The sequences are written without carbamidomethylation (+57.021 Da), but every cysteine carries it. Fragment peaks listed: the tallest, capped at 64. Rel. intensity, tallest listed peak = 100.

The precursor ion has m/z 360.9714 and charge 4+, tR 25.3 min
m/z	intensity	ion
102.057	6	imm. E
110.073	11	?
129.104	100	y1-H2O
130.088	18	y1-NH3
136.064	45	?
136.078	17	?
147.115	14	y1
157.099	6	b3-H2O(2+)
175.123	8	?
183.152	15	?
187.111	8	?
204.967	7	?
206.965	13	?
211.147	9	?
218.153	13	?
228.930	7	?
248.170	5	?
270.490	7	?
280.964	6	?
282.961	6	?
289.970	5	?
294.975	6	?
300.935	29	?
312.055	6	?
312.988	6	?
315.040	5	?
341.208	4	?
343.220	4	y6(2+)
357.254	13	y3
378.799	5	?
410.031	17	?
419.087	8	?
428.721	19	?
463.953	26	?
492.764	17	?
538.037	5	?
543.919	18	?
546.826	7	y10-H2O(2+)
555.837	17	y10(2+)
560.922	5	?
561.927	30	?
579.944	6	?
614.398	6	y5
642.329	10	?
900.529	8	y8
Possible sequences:
- TTKPINTAEKPIK, 0.99
Formula: C64H113N17O20 | Mass error: +15.0 ppm | Matched intensity: 33% | Cleavages seen: 6 of 12 | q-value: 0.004 | Protein match: beta-N-acetylhexosaminidase (CNY62_00435, A0A1D2LK72) | Position in protein: 32-44 | Observed mass: 1439.856 Da | Order not fixed by the main ion series: T1-K3, P4-I5, N6-T7, E9-K10, P11-I12

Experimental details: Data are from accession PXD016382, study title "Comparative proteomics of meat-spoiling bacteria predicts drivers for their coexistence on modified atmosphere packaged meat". Sample conditions: material: bacterial cells; medium: meat simulation medium; time: exponential growth phase. Enzyme used for proteolysis: trypsin. Spectra from Q Exactive HF-X, fragmentation method HCD.